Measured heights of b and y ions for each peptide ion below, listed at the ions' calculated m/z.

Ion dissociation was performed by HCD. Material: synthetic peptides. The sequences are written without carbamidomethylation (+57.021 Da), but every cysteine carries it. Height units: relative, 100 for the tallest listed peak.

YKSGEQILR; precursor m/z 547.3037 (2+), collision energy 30
175.119 | 5 [y1] / 288.203 | 2 [y2] / 292.166 | 15 [b2] / 379.198 | 3 [b3]
401.287 | 1 [y3] / 465.772 | 24 [y8(2+)] / 529.346 | 4 [y4] / 565.262 | 1 [b5]
658.388 | 2 [y5] / 693.320 | 1 [b6] / 715.410 | 15 [y6] / 802.442 | 100 [y7]
806.404 | 1 [b7] / 919.488 | 1 [b8] / 930.537 | 2 [y8]

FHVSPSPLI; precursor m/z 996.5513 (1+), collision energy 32
245.186 | 4 [y2] / 285.135 | 100 [b2] / 342.239 | 76 [y3] / 384.203 | 75 [b3]
429.271 | 14 [y4] / 471.235 | 50 [b4] / 526.324 | 39 [y5] / 568.288 | 5 [b5]
613.356 | 32 [y6] / 655.320 | 22 [b6] / 712.424 | 5 [y7] / 752.373 | 2 [b7]
849.483 | 10 [y8] / 865.457 | 11 [b8]

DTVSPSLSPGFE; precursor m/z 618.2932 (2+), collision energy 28
148.060 | 98 [y1] / 217.082 | 14 [b2] / 295.129 | 19 [y2] / 316.150 | 11 [b3]
352.150 | 3 [y3] / 403.182 | 19 [b4] / 449.203 | 100 [y4] / 500.235 | 6 [b5]
536.235 | 50 [y5] / 587.267 | 3 [b6] / 700.351 | 6 [b7] / 787.383 | 10 [b8]
833.404 | 17 [y8] / 920.436 | 8 [y9] / 941.457 | 8 [b10]

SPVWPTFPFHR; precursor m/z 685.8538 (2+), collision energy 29
175.119 | 5 [y1] / 185.092 | 8 [b2] / 284.160 | 29 [b3] / 451.238 | 5 [y7(2+)]
470.240 | 17 [b4] / 544.277 | 13 [y8(2+)] / 556.299 | 8 [y4] / 642.338 | 2 [y10(2+)]
703.367 | 3 [y5] / 804.415 | 6 [y6] / 901.468 | 100 [y7] / 1087.547 | 19 [y8]
1186.616 | 5 [y9]

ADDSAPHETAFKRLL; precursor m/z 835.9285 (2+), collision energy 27
187.071 | 1 [b2] / 302.098 | 4 [b3] / 389.130 | 6 [b4] / 401.287 | 8 [y3]
460.167 | 6 [b5] / 529.382 | 5 [y4] / 557.220 | 1 [b6] / 557.822 | 7 [y9(2+)]
606.348 | 100 [y10(2+)] / 641.867 | 11 [y11(2+)] / 676.450 | 6 [y5] / 685.383 | 36 [y12(2+)]
694.279 | 5 [b7] / 713.839 | 8 [b13(2+)] / 742.896 | 44 [y13(2+)] / 747.488 | 7 [y6]
770.381 | 11 [b14(2+)] / 800.410 | 5 [y14(2+)] / 823.322 | 8 [b8] / 848.535 | 19 [y7]
924.369 | 3 [b9] / 977.578 | 14 [y8] / 995.406 | 3 [b10] / 1114.637 | 7 [y9]
1142.475 | 3 [b11] / 1211.690 | 36 [y10] / 1270.570 | 3 [b12] / 1282.727 | 2 [y11]

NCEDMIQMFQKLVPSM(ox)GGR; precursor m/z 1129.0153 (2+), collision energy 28
275.081 | 3 [b2] / 519.150 | 7 [b4] / 620.282 | 100 [y6] / 650.191 | 6 [b5]
719.350 | 18 [y7] / 763.275 | 5 [b6] / 832.435 | 15 [y8] / 869.944 | 14 [y15(2+)]
927.457 | 5 [y16(2+)] / 1022.374 | 5 [b8] / 1235.656 | 10 [y11] / 1494.756 | 6 [y13]
1538.680 | 13 [b12] / 1637.748 | 15 [b13]

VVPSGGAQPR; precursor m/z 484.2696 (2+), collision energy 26
199.144 | 5 [b2] / 272.172 | 1 [y2] / 336.675 | 1 [y7(2+)] / 385.201 | 100 [y8(2+)]
400.230 | 1 [y3] / 434.735 | 1 [y9(2+)] / 471.267 | 1 [y4] / 528.289 | 1 [y5]
585.310 | 7 [y6] / 672.342 | 8 [y7] / 769.395 | 19 [y8]

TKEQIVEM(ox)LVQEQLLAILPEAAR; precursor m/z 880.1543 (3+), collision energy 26
175.119 | 3 [y1] / 230.150 | 4 [b2] / 246.156 | 1 [y2] / 272.148 | 1 [y5(2+)]
317.193 | 6 [y3] / 328.690 | 2 [y6(2+)] / 359.193 | 2 [b3] / 446.236 | 2 [y4]
487.251 | 4 [b4] / 488.244 | 4 [b8(2+)] / 543.289 | 100 [y5] / 544.786 | 3 [b9(2+)]
594.321 | 3 [b10(2+)] / 597.864 | 1 [y11(2+)] / 600.335 | 10 [b5] / 656.373 | 63 [y6]
658.350 | 7 [b11(2+)] / 699.404 | 14 [b6] / 722.871 | 10 [b12(2+)] / 726.414 | 1 [y13(2+)]
769.457 | 74 [y7] / 786.901 | 30 [b13(2+)] / 828.446 | 5 [b7] / 840.494 | 100 [y8]
843.443 | 35 [b14(2+)] / 899.985 | 12 [b15(2+)] / 935.503 | 17 [b16(2+)] / 953.578 | 72 [y9]
970.530 | 1 [y17(2+)] / 975.482 | 6 [b8] / 992.045 | 6 [b17(2+)] / 1048.587 | 1 [b18(2+)]
1066.662 | 20 [y10] / 1088.566 | 9 [b9] / 1187.634 | 14 [b10] / 1194.720 | 6 [y11]
1315.693 | 5 [b11] / 1323.763 | 4 [y12] / 1444.735 | 3 [b12] / 1451.822 | 4 [y13]
1572.794 | 2 [b13] / 1685.878 | 2 [b14]

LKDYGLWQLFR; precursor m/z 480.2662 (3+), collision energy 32
175.119 | 24 [y1] / 218.139 | 2 [y3(2+)] / 242.186 | 6 [b2] / 282.169 | 1 [y4(2+)]
289.153 | 1 [b5(2+)] / 322.187 | 34 [y2] / 345.695 | 1 [b6(2+)] / 357.213 | 7 [b3]
375.208 | 3 [y5(2+)] / 435.271 | 85 [y3] / 438.734 | 3 [b7(2+)] / 502.764 | 1 [b8(2+)]
563.330 | 100 [y4] / 577.298 | 23 [b5] / 690.382 | 32 [b6] / 749.409 | 33 [y5]
862.493 | 1 [y6] / 876.461 | 5 [b7] / 919.515 | 3 [y7] / 1004.520 | 2 [b8]
1197.605 | 1 [y9]

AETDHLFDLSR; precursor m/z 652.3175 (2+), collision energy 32
175.119 | 17 [y1] / 201.087 | 34 [b2] / 262.151 | 8 [y2] / 302.135 | 4 [b3]
375.235 | 59 [y3] / 417.162 | 3 [b4] / 444.240 | 56 [y7(2+)] / 490.262 | 23 [y4]
501.754 | 16 [y8(2+)] / 552.278 | 42 [y9(2+)] / 554.221 | 30 [b5] / 616.799 | 13 [y10(2+)]
637.330 | 100 [y5] / 667.305 | 20 [b6] / 750.414 | 80 [y6] / 814.373 | 5 [b7]
887.473 | 37 [y7] / 929.400 | 15 [b8] / 1002.500 | 17 [y8] / 1042.484 | 3 [b9]
1103.548 | 22 [y9] / 1129.516 | 1 [b10] / 1232.591 | 1 [y10]